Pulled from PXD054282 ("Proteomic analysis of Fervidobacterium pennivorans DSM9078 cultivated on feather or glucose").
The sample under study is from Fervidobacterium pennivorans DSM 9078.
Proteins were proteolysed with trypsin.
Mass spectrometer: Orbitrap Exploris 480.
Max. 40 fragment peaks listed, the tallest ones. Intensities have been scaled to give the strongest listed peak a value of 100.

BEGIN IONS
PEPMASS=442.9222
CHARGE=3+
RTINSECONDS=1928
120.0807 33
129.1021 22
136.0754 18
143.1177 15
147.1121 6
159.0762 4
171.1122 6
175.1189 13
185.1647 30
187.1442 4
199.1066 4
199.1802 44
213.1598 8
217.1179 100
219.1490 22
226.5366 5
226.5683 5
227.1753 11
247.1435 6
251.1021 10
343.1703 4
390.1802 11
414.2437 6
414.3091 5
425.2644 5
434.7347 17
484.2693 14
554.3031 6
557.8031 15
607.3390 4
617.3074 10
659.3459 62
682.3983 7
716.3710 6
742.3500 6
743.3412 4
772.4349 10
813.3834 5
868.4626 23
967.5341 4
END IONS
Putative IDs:
- LVFVGEKEHLR: high
PTMs: none
Mass error: -0.6 ppm
Share of listed intensity explained: 30%
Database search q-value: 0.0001
Source protein: Rad50/SbcC-type AAA domain-containing protein (Ferpe_0566, H9UB07)
Protein positions: 107-117
Species: Fervidobacterium pennivorans
Observed mass: 1325.745 Da
Order not shown by the fragments: G5-E6, H9-L10
Assigned peaks: 175.12 = y1, 425.26 = y3, 554.30 = y4, 682.40 = y5, 868.46 = y7, 434.73 = y7++, 967.53 = y8, 484.27 = y8++, 557.80 = y9++, 607.34 = y10++, 213.16 = b2, 185.16 = a2, 120.08 = imm F